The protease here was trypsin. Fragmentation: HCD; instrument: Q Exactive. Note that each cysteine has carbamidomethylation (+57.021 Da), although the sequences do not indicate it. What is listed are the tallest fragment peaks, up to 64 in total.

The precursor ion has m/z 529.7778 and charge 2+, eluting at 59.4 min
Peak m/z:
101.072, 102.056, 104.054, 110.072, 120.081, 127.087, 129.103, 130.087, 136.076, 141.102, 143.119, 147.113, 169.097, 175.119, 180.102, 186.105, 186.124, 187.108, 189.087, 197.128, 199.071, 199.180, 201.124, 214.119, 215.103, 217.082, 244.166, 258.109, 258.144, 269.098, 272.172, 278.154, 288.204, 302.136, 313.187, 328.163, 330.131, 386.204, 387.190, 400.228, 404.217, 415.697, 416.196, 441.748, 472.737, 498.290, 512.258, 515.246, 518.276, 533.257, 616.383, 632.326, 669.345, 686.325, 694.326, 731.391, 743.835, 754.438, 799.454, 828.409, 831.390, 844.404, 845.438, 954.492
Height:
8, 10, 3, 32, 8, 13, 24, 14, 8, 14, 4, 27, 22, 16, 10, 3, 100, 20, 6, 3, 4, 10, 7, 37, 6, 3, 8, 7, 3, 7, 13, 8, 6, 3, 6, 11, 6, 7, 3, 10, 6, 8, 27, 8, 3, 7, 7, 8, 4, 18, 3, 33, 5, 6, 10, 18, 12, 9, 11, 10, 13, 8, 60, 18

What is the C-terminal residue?
K, that is, lysine.

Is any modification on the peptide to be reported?
No, nothing to report.

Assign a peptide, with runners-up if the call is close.
NVNVVEQEK
Estimated confidence: confident

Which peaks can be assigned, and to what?
101.072 imm(Q), 102.056 imm(E), 129.103 y1-H2O, 130.087 y1-NH3, 147.113 y1, 186.124 a2, 214.119 b2, 258.109 int. EQ, 258.144 y2-H2O, 313.187 int. VNV, 328.163 b3, 386.204 y3-H2O, 387.190 y3-NH3, 404.217 y3, 515.246 y4-H2O, 533.257 y4, 632.326 y5, 731.391 y6, 828.409 y7-NH3, 845.438 y7

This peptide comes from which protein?
Alpha-enolase (ENO1, P51913, Gallus gallus), residues 81 to 89; number of other genes with the same peptide: 1.

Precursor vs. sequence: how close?
theoretical_mz=529.7775; error=+0.6 ppm.

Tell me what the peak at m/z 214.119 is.
m/z 214.119 corresponds to b2, i.e. the first 2 residues (NV), charge 1+.